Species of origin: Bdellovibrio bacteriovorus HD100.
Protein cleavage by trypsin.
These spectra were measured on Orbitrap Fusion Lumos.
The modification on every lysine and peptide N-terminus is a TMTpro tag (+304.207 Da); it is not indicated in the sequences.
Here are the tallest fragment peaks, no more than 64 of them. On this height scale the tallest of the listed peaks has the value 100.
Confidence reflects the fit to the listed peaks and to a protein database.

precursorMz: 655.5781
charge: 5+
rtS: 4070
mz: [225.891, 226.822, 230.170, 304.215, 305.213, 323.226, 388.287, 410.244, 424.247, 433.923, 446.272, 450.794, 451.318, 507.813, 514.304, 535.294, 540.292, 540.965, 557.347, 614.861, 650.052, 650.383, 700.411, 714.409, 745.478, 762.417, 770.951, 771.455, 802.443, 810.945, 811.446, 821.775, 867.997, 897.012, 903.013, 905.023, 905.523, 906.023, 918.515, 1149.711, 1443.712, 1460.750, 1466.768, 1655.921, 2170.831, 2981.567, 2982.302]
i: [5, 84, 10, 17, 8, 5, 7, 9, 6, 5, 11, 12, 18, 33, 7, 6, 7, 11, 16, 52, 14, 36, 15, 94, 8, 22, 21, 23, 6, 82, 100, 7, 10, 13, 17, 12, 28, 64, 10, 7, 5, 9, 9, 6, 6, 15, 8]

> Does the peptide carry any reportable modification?
No modifications to list.

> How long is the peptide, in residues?
It contains 21 residues.

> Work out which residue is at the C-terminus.
Residue: arginine (R).

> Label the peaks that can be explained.
y4 at 446.27; y11++ at 762.42; y12++ at 810.95; y12+++ at 540.97; b2++ at 450.79; b3++ at 507.81; b4++ at 557.35; b5++ at 614.86; b6++ at 650.38; b7++ at 714.41; b8++ at 770.95; whole tag at 305.21; b8++ isotope at 771.46; y12++ isotope at 811.45

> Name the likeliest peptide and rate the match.
YKNVDAQLLPSNESLKDTVAR
Chance of being right: 99%

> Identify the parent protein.
2,3-bisphosphoglycerate-dependent phosphoglycerate mutase (gpmA, Q6MJP3), residues 138 to 158.

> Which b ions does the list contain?
b2, b3, b4, b5, b6, b7 and b8.

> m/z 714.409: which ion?
m/z 714.409, ion b7++, the first 7 residues (YKNVDAQ), charge 2+.